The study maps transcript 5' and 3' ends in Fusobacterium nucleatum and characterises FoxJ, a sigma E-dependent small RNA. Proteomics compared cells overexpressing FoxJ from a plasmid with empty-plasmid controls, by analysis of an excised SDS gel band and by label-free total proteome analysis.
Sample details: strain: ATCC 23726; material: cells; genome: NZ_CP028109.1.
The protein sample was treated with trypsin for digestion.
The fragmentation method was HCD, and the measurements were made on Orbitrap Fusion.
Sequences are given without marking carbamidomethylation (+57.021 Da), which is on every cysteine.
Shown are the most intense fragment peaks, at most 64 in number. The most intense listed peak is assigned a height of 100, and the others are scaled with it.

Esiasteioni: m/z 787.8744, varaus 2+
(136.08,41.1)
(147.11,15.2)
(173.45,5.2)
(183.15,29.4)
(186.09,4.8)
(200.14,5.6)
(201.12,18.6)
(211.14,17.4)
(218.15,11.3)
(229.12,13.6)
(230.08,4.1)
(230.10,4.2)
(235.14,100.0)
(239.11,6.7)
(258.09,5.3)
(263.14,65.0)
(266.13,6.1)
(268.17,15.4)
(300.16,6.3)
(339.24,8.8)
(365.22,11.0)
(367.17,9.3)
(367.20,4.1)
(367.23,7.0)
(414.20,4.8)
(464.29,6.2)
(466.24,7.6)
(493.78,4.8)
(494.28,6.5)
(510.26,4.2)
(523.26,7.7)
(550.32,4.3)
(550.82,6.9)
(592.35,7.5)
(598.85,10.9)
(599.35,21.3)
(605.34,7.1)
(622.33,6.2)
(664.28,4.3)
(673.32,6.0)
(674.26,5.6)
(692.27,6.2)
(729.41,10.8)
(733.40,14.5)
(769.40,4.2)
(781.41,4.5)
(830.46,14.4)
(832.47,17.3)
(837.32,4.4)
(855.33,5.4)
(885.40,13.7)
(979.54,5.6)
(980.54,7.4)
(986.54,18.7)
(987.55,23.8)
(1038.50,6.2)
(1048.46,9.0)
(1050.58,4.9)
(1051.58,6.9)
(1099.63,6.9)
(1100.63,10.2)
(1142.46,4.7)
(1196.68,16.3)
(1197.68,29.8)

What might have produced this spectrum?
DLANIYPDYSFEK [high, 99%]

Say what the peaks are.
136.08 is imm Y; 147.11 is y1; 201.12 is a2; 229.12 is b2; 300.16 is b3; 414.20 is b4; 510.26 is y4; 673.32 is y5; 885.40 is y7; 1048.46 is y8
Probable co-eluting peptide: YVLPLGVTHQVFAK [z=2] - 218.15 is y2; 263.14 is b2; 365.22 is y3; 464.29 is y4; 592.35 is y5; 729.41 is y6; 830.46 is y7; 986.54 is y9; 1099.63 is y10; 1196.68 is y11